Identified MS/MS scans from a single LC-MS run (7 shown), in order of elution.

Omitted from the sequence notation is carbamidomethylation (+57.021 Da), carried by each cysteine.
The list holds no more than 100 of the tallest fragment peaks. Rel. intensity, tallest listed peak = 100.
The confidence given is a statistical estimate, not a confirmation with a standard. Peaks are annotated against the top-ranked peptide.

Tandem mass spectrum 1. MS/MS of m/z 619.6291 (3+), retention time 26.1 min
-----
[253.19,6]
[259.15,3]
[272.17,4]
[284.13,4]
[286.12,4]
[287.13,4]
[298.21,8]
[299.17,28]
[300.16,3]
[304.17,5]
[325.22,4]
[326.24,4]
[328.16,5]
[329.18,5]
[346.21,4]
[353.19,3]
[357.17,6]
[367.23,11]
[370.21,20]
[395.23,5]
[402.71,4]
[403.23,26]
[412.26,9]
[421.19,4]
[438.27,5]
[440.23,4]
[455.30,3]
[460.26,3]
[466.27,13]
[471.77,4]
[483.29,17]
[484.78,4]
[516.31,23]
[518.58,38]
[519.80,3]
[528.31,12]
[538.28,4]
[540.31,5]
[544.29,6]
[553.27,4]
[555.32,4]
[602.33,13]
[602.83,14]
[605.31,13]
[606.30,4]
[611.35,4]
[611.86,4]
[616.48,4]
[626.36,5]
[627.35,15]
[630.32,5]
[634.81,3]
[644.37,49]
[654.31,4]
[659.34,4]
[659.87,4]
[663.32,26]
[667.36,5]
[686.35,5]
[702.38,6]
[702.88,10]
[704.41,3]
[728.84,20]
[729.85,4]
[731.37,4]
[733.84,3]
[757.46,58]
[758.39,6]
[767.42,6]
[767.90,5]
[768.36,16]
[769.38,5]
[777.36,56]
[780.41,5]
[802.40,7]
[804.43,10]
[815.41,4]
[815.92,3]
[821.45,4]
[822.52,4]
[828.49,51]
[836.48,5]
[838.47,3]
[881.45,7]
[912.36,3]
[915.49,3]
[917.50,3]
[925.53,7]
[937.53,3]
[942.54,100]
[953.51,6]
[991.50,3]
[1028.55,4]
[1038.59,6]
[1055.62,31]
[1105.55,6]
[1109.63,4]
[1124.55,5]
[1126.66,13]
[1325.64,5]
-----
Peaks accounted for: 466.27 = y4, 686.35 = y6 +GY, 991.50 = y9 +PHA, 1105.55 = y11 +GG, 553.27 = y11++, 634.81 = y12++ +Y, 1325.64 = y13 +G, 663.32 = y13++, 728.84 = y14++ +M, 777.36 = y15++ +P, 518.58 = y15+++, 304.17 = b3 +FGV, 654.31 = y13-H2O++, 768.36 = y15-H2O++
Peptide call: FGVPMGYGGPHAGYFATK (90%)
Another precursor seems to contribute: LAINAIQLGQAK/2 at m/z 620.37, with 298.21 = b3, 346.21 = y3, 403.23 = y4, 412.26 = b4, 483.29 = b5, 516.31 = y5, 644.37 = y6, 757.46 = y7, 828.49 = y8, 942.54 = y9, 1055.62 = y10, 1126.66 = y11

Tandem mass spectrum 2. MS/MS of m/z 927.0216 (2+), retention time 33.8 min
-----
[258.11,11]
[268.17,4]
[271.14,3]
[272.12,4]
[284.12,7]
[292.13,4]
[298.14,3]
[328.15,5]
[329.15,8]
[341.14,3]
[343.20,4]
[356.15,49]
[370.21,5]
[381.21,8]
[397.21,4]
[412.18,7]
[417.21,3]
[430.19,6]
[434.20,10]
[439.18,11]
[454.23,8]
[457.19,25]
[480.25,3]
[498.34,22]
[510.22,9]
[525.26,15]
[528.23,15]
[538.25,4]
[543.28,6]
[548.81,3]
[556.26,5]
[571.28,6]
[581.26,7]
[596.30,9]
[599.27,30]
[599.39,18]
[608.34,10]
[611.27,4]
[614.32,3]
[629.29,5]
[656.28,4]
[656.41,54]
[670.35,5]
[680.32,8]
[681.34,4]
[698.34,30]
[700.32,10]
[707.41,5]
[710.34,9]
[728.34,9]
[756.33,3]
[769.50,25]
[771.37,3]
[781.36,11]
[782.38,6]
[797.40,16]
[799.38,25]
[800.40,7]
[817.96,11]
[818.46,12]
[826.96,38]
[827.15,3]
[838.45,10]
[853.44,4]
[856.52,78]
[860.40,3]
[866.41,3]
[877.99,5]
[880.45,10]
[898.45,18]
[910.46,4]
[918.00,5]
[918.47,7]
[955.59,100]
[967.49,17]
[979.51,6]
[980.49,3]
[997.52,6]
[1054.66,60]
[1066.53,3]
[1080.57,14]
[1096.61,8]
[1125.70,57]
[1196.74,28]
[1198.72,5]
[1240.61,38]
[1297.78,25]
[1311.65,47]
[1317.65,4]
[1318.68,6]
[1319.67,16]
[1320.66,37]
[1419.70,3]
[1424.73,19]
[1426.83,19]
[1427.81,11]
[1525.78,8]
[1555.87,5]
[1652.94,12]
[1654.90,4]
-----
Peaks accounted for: 498.34 = y4, 599.39 = y5 +T, 656.41 = y6 +G, 769.50 = y7 +I, 856.52 = y8 +S, 955.59 = y9 +V, 1054.66 = y10 +V, 1125.70 = y11 +A, 1196.74 = y12 +A, 1297.78 = y13 +T, 1426.83 = y14 +E, 1555.87 = y15 +E, 1652.94 = y16 +P, 826.96 = y16++, 556.26 = b5, 799.38 = b8 +TAA, 898.45 = b9 +V, 997.52 = b10 +V, 817.96 = y16-H2O++, 818.46 = y16-NH3++, 538.25 = b5-H2O, 710.34 = b7-H2O, 880.45 = b9-H2O, 979.51 = b10-H2O, 1066.53 = b11-H2O, 328.15 = internal-TPE, 343.20 = internal-TAAV, 356.15 = internal-PEE, 457.19 = internal-TPEE, 528.23 = internal-PEETA, 599.27 = internal-PEETAA
Peptide call: VTPEETAAVVSIGTPLLR (99%)

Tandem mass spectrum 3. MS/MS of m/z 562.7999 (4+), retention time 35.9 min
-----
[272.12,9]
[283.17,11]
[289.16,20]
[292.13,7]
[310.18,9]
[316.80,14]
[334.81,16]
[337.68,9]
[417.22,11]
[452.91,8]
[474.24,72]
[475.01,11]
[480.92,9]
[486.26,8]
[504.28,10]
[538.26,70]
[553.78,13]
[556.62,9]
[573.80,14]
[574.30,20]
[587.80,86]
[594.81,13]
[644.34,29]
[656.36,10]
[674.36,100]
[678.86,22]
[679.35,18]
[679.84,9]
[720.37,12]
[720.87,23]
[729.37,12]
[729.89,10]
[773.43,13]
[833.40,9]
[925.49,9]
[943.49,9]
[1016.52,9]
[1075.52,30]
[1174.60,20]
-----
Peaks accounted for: 289.16 = y3 +GGR, 417.22 = y4 +Q, 474.24 = y5 +G, 674.36 = y7 +LS, 337.68 = y7++, 773.43 = y8 +V, 272.12 = b3 +VGD, 833.40 = b8, 1075.52 = b10 +LE, 538.26 = b10++, 1174.60 = b11 +V, 587.80 = b11++, 644.34 = b12++ +L, 943.49 = y10-H2O, 678.86 = b13-H2O++, 679.35 = b13-NH3++, 729.37 = b14-H2O++
Peptide call: VGDPQQHALEVLSTVLSGQGGR (90%)

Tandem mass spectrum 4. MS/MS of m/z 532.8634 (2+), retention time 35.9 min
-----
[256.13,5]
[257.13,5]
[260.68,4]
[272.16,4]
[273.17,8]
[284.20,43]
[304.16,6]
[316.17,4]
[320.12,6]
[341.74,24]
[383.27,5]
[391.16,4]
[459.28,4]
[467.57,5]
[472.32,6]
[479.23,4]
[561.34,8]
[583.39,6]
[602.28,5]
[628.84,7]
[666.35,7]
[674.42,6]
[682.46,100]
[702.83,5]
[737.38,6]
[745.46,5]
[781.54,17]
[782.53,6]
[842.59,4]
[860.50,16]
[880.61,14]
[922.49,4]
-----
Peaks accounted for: 472.32 = y4, 682.46 = y6 +PL, 341.74 = y6++, 781.54 = y7 +V, 880.61 = y8 +V, 284.20 = b3 +ALV, 383.27 = b4 +V
Peptide call: ALVVPLVVRV (90%)

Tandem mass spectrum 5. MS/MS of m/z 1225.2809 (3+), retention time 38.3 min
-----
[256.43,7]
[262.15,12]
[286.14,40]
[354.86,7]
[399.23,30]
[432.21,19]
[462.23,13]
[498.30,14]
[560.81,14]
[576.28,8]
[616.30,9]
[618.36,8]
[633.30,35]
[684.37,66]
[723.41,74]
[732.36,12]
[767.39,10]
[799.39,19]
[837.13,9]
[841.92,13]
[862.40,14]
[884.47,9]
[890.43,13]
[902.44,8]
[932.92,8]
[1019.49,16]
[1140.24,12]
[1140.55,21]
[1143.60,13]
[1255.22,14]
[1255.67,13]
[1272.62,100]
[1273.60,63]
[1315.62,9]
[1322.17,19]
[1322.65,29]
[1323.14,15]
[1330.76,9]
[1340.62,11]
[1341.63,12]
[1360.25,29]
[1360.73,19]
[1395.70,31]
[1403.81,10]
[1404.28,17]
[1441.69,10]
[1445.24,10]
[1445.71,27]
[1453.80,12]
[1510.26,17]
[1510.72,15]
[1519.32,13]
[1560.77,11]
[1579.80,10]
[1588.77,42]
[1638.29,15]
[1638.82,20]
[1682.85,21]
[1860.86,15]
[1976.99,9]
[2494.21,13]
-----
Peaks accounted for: 684.37 = y6, 799.39 = y7 +D, 1682.85 = y15, 841.92 = y15++, 1272.62 = y24++, 1322.17 = y25++ +V, 1395.70 = y26++ +F, 1445.24 = y27++ +V, 1588.77 = y30++ +GTE, 1638.29 = y31++ +V, 286.14 = b3 +DGL, 399.23 = b4 +L, 498.30 = b5 +V, 884.47 = b9, 890.43 = y16-H2O++, 1019.49 = y19-NH3++, 1579.80 = y30-H2O++, 767.39 = b8-H2O
Peptide call: DGLLVGTEVFVPGTYALGSDPSSDLRLDDPSVEPR (90%)

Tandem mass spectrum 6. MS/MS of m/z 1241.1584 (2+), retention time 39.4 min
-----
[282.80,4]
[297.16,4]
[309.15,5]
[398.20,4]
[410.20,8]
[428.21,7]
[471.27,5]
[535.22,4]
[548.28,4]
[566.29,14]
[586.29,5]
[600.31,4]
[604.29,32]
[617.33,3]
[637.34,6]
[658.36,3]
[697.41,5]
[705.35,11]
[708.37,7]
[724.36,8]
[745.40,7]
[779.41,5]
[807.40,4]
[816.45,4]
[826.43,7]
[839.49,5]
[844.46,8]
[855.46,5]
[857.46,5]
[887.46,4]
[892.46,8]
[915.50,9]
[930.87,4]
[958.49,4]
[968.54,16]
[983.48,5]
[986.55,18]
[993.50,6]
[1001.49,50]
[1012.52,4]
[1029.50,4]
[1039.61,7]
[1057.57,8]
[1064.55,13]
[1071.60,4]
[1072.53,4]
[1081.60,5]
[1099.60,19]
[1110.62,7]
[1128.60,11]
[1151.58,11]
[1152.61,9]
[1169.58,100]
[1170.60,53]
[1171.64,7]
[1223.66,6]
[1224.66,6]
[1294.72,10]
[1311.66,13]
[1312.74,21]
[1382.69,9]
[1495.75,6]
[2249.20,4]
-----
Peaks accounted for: 604.29 = y7, 705.35 = y8 +T, 1001.49 = y11 +PAQ, 1072.53 = y12 +A, 1169.58 = y13 +P, 1311.66 = y15 +AA, 1382.69 = y16 +A, 1495.75 = y17 +L, 2249.20 = y25, 617.33 = b6, 745.40 = b7 +Q, 844.46 = b8 +V, 915.50 = b9 +A, 986.55 = b10 +A, 1312.74 = b14, 586.29 = y7-H2O, 983.48 = y11-H2O, 1151.58 = y13-H2O, 968.54 = b10-H2O, 1081.60 = b11-H2O, 1223.66 = b13-H2O, 1224.66 = b13-NH3, 1294.72 = b14-H2O, 297.16 = internal-PAQ, 398.20 = internal-PAQT, 428.21 = internal-PASAT, 566.29 = internal-PAPAQT
Peptide call: MTGLLTQVAALAAAPAPAQTPASATAS (99%)

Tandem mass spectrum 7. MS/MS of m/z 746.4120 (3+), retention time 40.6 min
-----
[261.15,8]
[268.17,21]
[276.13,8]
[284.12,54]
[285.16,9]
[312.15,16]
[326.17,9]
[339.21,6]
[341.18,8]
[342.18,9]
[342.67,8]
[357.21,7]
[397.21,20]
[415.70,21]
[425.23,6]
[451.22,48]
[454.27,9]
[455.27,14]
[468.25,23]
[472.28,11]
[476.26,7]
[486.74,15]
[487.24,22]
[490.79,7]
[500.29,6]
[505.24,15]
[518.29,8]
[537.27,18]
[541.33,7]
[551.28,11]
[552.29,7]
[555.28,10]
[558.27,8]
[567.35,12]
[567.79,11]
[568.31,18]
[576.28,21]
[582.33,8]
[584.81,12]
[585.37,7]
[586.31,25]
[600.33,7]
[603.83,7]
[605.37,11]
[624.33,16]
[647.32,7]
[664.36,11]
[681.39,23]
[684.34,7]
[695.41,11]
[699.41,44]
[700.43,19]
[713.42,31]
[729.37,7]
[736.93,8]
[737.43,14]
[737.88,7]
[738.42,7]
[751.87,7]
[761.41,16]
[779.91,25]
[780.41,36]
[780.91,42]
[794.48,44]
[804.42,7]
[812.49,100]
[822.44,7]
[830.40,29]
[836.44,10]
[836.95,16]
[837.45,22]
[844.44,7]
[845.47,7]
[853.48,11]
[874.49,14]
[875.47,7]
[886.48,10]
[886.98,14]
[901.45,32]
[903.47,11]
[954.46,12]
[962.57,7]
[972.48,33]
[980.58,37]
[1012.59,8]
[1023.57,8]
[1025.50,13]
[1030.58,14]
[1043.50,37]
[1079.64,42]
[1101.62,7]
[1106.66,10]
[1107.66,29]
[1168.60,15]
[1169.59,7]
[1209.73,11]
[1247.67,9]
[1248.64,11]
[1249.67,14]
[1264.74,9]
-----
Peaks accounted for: 875.47 = y9, 472.28 = b5, 585.37 = b6 +I, 713.42 = b7 +Q, 812.49 = b8 +V, 980.58 = b10 +PA, 1079.64 = b11 +V, 972.48 = y10-H2O, 1043.50 = y11-H2O, 454.27 = b5-H2O, 567.35 = b6-H2O, 695.41 = b7-H2O, 794.48 = b8-H2O, 962.57 = b10-H2O, 268.17 = internal-VPA, 284.12 = internal-PAD, 342.18 = internal-QAAA, 397.21 = internal-PADL, 468.25 = internal-PADLA, 555.28 = internal-PADLAS
Peptide call: IISGTIQVPAVPADLASFQAAAP (90%)

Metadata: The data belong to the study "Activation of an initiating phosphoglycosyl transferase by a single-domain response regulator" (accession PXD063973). Sample origin: Myxococcus xanthus DK 1622. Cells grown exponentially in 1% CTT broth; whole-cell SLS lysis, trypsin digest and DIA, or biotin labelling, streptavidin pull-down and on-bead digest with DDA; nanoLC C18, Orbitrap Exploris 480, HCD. The sample: strain: DK1622 background; material: cells. The peptides come from proteins digested with trypsin. Acquisition: HCD on Orbitrap Exploris 480.